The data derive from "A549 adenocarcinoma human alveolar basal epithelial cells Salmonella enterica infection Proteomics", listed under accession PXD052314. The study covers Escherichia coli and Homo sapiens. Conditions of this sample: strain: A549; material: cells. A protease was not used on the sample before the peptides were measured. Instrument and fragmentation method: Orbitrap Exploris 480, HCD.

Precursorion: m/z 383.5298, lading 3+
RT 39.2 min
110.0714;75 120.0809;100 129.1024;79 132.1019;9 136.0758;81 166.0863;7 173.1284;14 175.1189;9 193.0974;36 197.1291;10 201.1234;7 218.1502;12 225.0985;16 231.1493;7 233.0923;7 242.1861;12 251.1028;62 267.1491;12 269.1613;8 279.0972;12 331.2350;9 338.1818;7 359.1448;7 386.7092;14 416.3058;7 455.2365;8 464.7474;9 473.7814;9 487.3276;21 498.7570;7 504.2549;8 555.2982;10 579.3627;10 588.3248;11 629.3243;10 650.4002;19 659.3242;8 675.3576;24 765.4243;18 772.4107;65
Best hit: GYYDAYLKR
Match confidence: 99%
Mods: none
Chemical formula: C54H77N13O15
Calculated monoisotopic mass: 1147.5662 Da
Bond coverage: 5 of 8
Order not fixed by the main ion series: G1-Y2, Y6-K8
Explained peaks: imm. Y (136.08); a2 (193.10); y5 (650.40); y6 (765.42); y4 (579.36); y1 (175.12); y7 2+ (464.75)